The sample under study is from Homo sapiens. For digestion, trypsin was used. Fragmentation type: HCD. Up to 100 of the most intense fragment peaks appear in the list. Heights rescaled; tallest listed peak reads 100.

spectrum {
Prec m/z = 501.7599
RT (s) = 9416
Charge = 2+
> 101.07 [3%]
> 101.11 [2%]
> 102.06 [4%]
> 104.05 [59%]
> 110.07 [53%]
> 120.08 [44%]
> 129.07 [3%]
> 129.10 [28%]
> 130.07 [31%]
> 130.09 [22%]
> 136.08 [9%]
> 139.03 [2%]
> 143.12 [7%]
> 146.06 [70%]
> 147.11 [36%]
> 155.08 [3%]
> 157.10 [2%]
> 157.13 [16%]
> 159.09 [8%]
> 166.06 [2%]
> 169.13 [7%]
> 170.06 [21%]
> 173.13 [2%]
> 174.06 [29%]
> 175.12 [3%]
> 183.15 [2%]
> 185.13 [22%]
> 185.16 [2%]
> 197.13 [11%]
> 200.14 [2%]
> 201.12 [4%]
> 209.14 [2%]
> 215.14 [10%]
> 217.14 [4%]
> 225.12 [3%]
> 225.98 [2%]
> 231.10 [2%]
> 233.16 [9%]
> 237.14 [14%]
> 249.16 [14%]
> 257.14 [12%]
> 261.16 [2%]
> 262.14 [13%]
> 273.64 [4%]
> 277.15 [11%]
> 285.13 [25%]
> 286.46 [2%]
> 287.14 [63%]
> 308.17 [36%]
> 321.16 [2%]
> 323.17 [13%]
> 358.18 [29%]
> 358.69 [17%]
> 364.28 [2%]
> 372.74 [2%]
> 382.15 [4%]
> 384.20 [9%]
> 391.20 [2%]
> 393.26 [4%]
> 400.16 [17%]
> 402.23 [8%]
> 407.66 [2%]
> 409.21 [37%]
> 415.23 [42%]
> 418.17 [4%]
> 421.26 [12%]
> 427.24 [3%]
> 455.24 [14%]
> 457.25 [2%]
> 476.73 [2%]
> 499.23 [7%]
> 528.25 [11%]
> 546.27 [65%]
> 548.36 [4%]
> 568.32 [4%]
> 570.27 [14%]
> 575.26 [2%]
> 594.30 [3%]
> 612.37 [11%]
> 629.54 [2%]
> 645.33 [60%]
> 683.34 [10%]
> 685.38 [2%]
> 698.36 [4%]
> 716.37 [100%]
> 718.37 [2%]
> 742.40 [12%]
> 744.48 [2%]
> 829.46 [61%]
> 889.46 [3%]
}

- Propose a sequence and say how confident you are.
    [Acetyl]-MLAVHFDK (prob. 99%)

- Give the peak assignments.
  {"y1": 147.11, "y2": 262.14, "y3": 409.21, "y4": 546.27, "y4++": 273.64, "y5": 645.33, "y5++": 323.17, "y6": 716.37, "y6++": 358.69, "y7": 829.46, "y7++": 415.23, "b1": 174.06, "b2": 287.14, "b3": 358.18, "b4": 457.25, "b5": 594.30, "y1-H2O": 129.10, "y1-NH3": 130.09, "y3-H2O": 391.20, "y4-H2O": 528.25, "y6-H2O": 698.36, "a1": 146.06, "internal LA-CO": 157.13, "internal LA": 185.13, "internal VH-CO": 209.14, "internal VH": 237.14, "internal HF-CO": 257.14, "internal HF": 285.13, "internal AVH": 308.17, "internal VHF": 384.20, "internal HFD": 400.16, "internal LAVH": 421.26, "internal AVHF": 455.24, "internal VHFD": 499.23, "imm K": 101.11, "imm M": 104.05, "imm H": 110.07, "imm F": 120.08}